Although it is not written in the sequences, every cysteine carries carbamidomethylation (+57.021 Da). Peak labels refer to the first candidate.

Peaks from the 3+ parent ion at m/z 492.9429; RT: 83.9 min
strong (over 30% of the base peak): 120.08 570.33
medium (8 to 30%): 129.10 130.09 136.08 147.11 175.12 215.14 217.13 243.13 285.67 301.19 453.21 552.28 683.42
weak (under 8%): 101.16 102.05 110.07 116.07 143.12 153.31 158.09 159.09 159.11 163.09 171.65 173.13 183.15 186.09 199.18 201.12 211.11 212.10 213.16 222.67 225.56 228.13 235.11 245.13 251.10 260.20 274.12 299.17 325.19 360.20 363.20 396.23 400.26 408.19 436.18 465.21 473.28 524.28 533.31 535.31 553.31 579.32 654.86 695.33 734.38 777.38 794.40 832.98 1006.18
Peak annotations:
ion	m/z
y1 +R	175.12
y3 +NA	360.20
y4 +L	473.28
y5 +P	570.33
y5++	285.67
y6 +L	683.42
b2 +LE	243.13
b7	695.33
b8 +V	794.40
y1-NH3	158.09
y5-NH3	553.31
b8-NH3	777.38
a2	215.14
int(LNA)	299.17
int(PLN)	325.19
int(PLNA)	396.23
int(PSGPN)	453.21
int(PSGPNV)	552.28
imm(E)	102.05
Peptide candidates: {"LEPSGPNVLPLNAR": 0.99}
PTMs: none
Calculated mass: 1475.8096 Da
Error: -1.9 ppm
Intensity explained: 46%
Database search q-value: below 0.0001
Observed mass: 1475.807 Da
Stretches of unproven order: L1-E2, P3-N7, N12-A13

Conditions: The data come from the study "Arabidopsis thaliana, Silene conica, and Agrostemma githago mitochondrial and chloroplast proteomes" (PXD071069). Experimental condition: organism: Arabidopsis thaliana; strain: Col-0; material: purified chloroplasts from rosette leaves; time: about 9 weeks after sowing; medium: potting mix, short day (10 h light); extract: PreOmics iST lysis, S-trap tryptic digest. Proteins were digested with trypsin. Fragmentation was carried out by HCD, with Q Exactive HF as the instrument.